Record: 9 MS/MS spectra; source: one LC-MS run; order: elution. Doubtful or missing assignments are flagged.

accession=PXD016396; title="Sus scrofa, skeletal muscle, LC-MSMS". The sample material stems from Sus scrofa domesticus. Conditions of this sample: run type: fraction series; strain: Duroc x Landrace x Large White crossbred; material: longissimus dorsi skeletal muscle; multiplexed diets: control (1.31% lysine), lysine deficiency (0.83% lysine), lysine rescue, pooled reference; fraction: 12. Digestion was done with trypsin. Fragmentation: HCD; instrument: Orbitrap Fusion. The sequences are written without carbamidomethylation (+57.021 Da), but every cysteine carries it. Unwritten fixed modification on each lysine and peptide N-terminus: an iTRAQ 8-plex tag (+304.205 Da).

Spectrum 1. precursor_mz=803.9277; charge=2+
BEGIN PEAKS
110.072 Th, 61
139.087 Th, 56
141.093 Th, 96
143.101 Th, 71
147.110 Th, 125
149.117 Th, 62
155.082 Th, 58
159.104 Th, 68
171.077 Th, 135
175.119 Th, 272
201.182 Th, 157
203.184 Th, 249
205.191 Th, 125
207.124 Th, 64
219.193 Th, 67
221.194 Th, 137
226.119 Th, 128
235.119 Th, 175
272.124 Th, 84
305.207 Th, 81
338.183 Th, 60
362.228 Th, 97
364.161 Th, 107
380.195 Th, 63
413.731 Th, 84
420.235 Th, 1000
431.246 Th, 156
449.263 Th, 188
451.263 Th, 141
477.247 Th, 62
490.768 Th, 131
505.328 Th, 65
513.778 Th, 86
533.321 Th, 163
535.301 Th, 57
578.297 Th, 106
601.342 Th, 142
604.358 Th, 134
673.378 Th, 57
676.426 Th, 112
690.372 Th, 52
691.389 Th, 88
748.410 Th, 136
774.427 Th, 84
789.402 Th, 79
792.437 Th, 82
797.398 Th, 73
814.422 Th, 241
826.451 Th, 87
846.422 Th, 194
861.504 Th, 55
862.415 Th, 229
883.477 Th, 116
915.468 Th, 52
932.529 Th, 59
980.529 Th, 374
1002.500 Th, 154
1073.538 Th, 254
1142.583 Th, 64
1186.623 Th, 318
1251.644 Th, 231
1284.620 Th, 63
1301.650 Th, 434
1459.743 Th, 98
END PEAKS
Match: DIASTPHELYR at M+1
Chance of being right: 0.99
Also possible: none
Measured neutral mass: 1605.841 Da (M+1 peak)
Peak identities: {"imm(H)": 110.072, "y1": 175.119, "y2": 338.183, "internal-PHE": 364.161, "internal-HEL": 380.195, "b1": 420.235, "y3": 451.263, "internal-PHEL": 477.247, "a2": 505.328, "b7^2": 513.778, "b2": 533.321, "b8^2": 578.297, "b3": 604.358, "b4-H2O": 673.378, "b4": 691.389, "b5-H2O": 774.427, "b5": 792.437, "y6-NH3": 797.398, "y6": 814.422, "y7": 915.468, "y8": 1002.500, "y9": 1073.538, "y10": 1186.623}

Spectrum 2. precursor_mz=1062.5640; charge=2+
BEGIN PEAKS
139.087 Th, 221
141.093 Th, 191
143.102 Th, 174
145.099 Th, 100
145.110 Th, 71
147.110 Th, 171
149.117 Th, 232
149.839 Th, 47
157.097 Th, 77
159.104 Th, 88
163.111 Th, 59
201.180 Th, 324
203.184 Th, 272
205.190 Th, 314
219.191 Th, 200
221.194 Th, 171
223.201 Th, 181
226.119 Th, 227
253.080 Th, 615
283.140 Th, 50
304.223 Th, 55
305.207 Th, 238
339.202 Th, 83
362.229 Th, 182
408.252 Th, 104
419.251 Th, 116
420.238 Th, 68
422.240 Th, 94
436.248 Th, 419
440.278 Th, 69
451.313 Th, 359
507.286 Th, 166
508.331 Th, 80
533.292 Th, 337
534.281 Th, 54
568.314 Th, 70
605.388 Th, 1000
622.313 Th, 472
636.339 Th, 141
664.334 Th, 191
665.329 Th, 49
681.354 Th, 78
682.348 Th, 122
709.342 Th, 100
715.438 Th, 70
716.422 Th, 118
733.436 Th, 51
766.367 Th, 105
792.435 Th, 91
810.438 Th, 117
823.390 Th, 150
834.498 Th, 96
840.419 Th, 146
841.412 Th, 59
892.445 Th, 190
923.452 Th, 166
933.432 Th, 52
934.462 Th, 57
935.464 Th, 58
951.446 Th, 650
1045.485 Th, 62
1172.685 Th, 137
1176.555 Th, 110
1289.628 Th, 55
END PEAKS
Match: MADSGGQPQLTQPGK at M+1
Chance of being right: 0.99
Also possible: none
Measured neutral mass: 2123.113 Da (M+1 peak)
Peak identities: {"internal-GQP": 283.140, "internal-PQL": 339.202, "a1": 408.252, "b1": 436.248, "y1": 451.313, "b2": 507.286, "y2": 508.331, "y3": 605.388, "b3": 622.313, "a4": 681.354, "b4": 709.342, "y4-H2O": 715.438, "y4-NH3": 716.422, "y4": 733.436, "b5": 766.367, "b6": 823.390, "y5": 834.498, "a7": 923.452, "b7-H2O": 933.432, "b7": 951.446, "y8": 1172.685, "b9": 1176.555, "b10": 1289.628}

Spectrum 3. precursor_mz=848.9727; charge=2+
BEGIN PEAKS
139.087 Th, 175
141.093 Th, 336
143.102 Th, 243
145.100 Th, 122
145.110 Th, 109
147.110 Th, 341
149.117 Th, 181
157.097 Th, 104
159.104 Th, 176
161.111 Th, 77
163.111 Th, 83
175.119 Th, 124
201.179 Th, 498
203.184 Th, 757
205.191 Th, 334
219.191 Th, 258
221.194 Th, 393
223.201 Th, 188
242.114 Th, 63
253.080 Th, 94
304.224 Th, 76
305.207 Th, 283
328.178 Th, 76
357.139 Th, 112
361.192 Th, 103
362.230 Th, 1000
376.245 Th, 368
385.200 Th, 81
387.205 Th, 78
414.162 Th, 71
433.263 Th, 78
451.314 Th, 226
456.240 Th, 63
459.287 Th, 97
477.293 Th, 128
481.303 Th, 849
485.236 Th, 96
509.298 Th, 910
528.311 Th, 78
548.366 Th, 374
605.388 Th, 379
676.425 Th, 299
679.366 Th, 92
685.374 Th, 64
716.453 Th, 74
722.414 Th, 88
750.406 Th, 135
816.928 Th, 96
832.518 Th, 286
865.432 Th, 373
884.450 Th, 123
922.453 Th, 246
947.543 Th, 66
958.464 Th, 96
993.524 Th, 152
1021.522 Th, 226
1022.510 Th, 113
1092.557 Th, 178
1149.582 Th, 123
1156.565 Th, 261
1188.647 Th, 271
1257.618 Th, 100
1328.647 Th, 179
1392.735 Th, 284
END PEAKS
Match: GFP[+15.9949]GADGVAGPK
Chance of being right: 0.75
Also possible: something unlisted (confidence 0.25)
Measured neutral mass: 1695.931 Da
Peak identities: {"internal-GV": 157.097, "internal-P[+15.9949]GA": 242.114, "internal-P[+15.9949]GAD": 357.139, "b1": 362.230, "internal-P[+15.9949]GADG": 414.162, "y1": 451.314, "a2": 481.303, "b2": 509.298, "y2": 548.366, "y3": 605.388, "y4": 676.425, "b4": 679.366, "a5": 722.414, "b5": 750.406, "y6": 832.518, "b6": 865.432, "b7": 922.453, "y7": 947.543, "a8": 993.524, "b8": 1021.522, "b9": 1092.557, "b10": 1149.582, "y10": 1188.647}

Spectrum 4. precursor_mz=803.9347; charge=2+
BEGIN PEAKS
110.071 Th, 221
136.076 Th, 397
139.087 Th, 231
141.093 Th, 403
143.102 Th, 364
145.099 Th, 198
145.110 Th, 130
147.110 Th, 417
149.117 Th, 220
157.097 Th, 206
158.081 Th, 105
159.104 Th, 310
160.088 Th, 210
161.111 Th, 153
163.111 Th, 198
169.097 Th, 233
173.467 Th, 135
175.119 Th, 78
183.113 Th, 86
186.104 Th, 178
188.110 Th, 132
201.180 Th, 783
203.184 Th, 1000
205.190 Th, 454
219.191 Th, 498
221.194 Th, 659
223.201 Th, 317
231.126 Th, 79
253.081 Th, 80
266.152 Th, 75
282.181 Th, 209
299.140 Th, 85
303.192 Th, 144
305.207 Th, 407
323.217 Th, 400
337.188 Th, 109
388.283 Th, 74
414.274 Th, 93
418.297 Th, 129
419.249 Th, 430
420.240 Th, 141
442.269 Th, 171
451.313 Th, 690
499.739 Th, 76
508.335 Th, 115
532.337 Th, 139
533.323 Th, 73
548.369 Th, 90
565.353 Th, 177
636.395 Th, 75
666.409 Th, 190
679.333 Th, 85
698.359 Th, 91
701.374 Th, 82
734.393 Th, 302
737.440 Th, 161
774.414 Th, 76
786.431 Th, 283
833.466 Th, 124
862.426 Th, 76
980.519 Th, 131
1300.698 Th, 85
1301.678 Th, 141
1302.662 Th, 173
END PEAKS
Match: NISDVCYK
Chance of being right: 0.95
Also possible: none
Precursor mass error: -6.1 ppm
Measured neutral mass: 1605.855 Da
Termini: one end was not made by the enzyme
Peak identities: {"imm(Y)": 136.076, "b1": 419.249, "y1": 451.313, "b2": 532.337, "b4": 734.393, "y3": 774.414, "b5": 833.466}

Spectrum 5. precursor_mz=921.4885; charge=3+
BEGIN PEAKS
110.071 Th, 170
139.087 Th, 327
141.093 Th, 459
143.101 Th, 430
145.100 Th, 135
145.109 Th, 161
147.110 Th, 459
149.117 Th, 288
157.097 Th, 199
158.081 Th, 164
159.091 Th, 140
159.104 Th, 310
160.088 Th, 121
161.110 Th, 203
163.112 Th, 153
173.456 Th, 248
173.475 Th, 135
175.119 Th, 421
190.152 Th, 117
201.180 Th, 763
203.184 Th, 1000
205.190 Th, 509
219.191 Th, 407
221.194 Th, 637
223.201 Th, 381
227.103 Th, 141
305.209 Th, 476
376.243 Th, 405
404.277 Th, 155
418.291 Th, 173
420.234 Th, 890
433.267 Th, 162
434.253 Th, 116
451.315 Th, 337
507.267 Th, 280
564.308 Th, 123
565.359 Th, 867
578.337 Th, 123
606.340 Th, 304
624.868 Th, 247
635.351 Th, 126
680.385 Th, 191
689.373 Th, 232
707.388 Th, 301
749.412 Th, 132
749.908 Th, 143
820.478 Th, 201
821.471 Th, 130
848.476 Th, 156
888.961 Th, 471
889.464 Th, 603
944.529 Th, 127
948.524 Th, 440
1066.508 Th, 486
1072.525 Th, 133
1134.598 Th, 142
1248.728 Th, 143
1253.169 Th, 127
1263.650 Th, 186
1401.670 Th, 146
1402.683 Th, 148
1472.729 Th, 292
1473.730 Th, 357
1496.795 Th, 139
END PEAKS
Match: DSVTLQWEKPECDGGK at M+1
Chance of being right: 0.99
Also possible: none
Measured neutral mass: 2761.444 Da (M+1 peak)
Peak identities: {"imm(W)": 159.091, "cleaved tag": 305.209, "b1": 420.234, "y1": 451.315, "b2": 507.267, "y3": 565.359, "a3": 578.337, "b3": 606.340, "y4": 680.385, "b4-H2O": 689.373, "b4": 707.388, "y8^2": 749.908, "b5": 820.478, "b9^2": 848.476, "b6": 948.524, "y7": 1066.508, "b7": 1134.598, "b8": 1263.650}

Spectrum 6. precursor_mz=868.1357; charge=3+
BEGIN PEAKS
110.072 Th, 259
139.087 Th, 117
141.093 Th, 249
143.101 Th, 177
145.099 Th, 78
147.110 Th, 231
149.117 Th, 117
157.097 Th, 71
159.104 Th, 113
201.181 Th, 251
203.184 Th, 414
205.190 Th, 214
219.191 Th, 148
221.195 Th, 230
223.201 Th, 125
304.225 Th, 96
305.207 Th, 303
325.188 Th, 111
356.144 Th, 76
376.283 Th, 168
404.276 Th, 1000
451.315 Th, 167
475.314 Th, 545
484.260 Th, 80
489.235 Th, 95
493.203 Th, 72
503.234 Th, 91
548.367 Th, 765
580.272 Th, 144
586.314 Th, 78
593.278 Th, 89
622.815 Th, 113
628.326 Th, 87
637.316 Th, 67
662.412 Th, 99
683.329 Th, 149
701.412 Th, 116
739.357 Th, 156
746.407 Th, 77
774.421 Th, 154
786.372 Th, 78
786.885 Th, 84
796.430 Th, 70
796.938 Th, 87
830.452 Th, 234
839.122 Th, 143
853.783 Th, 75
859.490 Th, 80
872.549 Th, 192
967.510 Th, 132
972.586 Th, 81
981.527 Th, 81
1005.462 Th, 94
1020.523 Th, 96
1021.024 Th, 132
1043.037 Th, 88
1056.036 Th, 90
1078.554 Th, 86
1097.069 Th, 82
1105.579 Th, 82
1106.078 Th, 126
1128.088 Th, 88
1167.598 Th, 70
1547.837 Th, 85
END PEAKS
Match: VAPEEHPTLLTEAPLNPK with a calcium ion in place of two protons (+37.947 Da) (unlocalised)
Chance of being right: 0.90
Also possible: none
Measured neutral mass: 2601.385 Da
Peak identities: {"imm(H)": 110.072, "internal-PLN": 325.188, "internal-PEE": 356.144, "a1": 376.283, "b1": 404.276, "y1": 451.315, "b2": 475.314, "b6^2": 484.260, "internal-PEEH": 493.203, "y2": 548.367, "y3": 662.412, "b4": 701.412, "b5": 830.452, "y5": 872.549, "b6": 967.510, "y16-NH3^2": 1056.036}

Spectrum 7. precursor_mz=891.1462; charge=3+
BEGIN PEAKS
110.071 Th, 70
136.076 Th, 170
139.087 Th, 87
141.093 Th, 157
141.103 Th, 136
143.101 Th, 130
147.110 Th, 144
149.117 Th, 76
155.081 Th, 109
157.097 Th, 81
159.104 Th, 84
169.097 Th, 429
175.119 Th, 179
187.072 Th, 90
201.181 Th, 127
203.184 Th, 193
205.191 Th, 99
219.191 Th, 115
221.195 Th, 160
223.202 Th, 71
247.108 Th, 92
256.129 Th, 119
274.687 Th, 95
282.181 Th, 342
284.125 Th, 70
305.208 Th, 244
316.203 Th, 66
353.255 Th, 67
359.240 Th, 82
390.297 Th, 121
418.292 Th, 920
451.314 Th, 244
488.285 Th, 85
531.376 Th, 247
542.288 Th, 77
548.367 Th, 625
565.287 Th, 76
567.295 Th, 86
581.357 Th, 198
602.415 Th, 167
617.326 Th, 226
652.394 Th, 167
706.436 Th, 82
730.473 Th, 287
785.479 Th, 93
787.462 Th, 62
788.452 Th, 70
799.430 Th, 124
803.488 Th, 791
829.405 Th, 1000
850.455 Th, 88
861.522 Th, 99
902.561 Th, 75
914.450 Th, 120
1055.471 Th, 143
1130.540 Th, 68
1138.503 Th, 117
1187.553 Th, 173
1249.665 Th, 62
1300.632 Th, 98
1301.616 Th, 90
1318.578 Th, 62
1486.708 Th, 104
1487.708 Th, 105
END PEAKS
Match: IYAM[+15.9949]N[+0.9840]SEGIGEPALVPGTPK at M+2
Chance of being right: 0.90
Also possible: none
Measured neutral mass: 2670.417 Da (M+2 peak)
Peak identities: {"imm(Y)": 136.076, "internal-PGT": 256.129, "y2^2": 274.687, "internal-PAL": 282.181, "internal-GEP": 284.125, "y3-H2O^2": 316.203, "a1": 390.297, "b1": 418.292, "y1": 451.314, "y2": 548.367, "b2": 581.357, "b3": 652.394, "y4": 706.436, "y5-H2O": 785.479, "b4": 799.430, "y5": 803.488, "b5-CH4SO": 850.455, "y6": 902.561, "b5": 914.450, "b7": 1130.540, "b8": 1187.553, "b9": 1300.632, "b11": 1486.708, "b11 iso1": 1487.708}

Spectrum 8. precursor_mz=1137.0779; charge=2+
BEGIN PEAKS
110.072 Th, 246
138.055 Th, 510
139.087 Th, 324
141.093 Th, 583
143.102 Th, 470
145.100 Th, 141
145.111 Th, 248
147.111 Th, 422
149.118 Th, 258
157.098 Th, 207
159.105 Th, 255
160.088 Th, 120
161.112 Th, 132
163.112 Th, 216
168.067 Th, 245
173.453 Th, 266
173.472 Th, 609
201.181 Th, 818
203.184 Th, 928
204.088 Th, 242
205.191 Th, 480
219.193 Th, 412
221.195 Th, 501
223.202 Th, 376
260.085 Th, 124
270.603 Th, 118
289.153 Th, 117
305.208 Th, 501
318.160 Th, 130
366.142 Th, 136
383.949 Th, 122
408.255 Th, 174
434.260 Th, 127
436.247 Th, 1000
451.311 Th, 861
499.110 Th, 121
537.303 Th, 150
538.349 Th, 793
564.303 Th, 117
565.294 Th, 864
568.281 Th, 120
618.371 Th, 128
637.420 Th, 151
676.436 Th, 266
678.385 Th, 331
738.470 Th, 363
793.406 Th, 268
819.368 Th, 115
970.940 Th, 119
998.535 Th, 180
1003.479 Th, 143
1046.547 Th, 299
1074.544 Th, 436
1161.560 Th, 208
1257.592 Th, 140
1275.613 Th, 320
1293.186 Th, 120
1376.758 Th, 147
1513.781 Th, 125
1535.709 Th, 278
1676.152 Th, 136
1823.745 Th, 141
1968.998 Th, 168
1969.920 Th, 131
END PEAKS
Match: MEIDD[-18.0106]LASNMETVSK
Chance of being right: 0.85
Also possible: something unlisted (confidence 0.15)
Precursor mass error: -5.6 ppm
Measured neutral mass: 2272.141 Da
Peak identities: {"a1": 408.255, "b1": 436.247, "y1": 451.311, "a2": 537.303, "y2": 538.349, "b2": 565.294, "y3": 637.420, "b3": 678.385, "y4": 738.470, "b4": 793.406, "y6": 998.535, "a7": 1046.547, "b7": 1074.544, "b8": 1161.560, "b9-H2O": 1257.592, "b9": 1275.613, "b11": 1535.709}

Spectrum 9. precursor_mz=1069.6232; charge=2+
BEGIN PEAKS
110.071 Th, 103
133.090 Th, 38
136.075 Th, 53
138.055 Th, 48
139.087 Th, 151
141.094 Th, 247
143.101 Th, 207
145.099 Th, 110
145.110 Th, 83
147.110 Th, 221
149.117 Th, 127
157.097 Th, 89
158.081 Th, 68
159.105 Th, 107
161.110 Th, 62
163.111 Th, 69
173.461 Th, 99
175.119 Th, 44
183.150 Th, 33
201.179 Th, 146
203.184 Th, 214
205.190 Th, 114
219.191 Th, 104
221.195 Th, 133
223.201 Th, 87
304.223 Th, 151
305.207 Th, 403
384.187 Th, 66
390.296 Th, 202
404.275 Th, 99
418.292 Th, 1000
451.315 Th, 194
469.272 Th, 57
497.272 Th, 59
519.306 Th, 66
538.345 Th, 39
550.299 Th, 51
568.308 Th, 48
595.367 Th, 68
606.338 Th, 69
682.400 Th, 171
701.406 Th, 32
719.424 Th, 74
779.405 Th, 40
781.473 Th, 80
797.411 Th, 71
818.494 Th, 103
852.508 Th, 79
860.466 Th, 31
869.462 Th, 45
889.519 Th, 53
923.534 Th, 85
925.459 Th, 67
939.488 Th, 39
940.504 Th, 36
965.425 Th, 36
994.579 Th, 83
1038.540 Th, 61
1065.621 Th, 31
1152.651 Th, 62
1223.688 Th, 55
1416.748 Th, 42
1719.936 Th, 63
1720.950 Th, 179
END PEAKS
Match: IPGTGALASAAAAVSGSK at M+1
Chance of being right: 0.99
Also possible: none
Measured neutral mass: 2137.232 Da (M+1 peak)
Peak identities: {"internal-PGTGA": 384.187, "a1": 390.296, "b1": 418.292, "y1": 451.315, "internal-PGTGAL": 497.272, "y2": 538.345, "y10-NH3^2": 568.308, "y3": 595.367, "y4": 682.400, "y5": 781.473, "y6": 852.508, "y17^2": 860.466, "y7": 923.534, "y8": 994.579, "y9": 1065.621, "y10": 1152.651, "y11": 1223.688, "y17": 1719.936, "y17 iso1": 1720.950}